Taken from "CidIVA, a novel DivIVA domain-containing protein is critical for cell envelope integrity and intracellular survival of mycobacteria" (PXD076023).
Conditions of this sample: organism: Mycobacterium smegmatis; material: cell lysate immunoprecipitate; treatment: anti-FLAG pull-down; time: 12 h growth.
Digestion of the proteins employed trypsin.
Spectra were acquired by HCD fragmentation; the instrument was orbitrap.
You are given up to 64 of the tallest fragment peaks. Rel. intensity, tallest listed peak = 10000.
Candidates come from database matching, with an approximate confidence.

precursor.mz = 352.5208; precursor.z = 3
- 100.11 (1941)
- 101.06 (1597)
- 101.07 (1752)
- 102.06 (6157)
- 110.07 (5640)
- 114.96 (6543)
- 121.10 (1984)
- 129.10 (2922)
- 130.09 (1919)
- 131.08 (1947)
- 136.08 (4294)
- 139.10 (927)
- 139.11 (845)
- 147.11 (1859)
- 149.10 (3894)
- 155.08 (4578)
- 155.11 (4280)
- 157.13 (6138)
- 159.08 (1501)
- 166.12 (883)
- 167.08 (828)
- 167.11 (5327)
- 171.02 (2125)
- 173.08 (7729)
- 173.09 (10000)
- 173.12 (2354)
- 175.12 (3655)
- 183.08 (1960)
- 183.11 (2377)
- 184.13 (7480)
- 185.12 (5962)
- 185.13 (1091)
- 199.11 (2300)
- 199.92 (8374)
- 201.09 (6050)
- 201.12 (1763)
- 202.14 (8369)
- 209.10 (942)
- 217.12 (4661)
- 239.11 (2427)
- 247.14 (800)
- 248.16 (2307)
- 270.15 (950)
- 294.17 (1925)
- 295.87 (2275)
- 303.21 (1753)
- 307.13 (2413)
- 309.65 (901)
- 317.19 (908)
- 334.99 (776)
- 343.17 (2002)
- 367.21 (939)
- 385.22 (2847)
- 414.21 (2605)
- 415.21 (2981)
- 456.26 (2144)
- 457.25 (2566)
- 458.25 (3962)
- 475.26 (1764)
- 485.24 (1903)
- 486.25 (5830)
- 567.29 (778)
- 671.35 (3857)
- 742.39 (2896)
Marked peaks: 101.07 Q immonium, 102.06 E immonium, 110.07 H immonium, 129.10 y1-H2O, 130.09 y1-NH3, 147.11 y1, 157.13 a2, 185.13 b2, 248.16 y2, 367.21 y3-H2O, 385.22 y3, 456.26 y4, 567.29 y5-NH3, 671.35 b7, 742.39 y7
Assignment: LAEASQAHTK (confidence 0.99)
Modifications: none | Calculated monoisotopic mass: 1054.5407 Da | Precursor mass error: -0.1 ppm | Explained intensity: 22% | Neutral mass: 1054.541 Da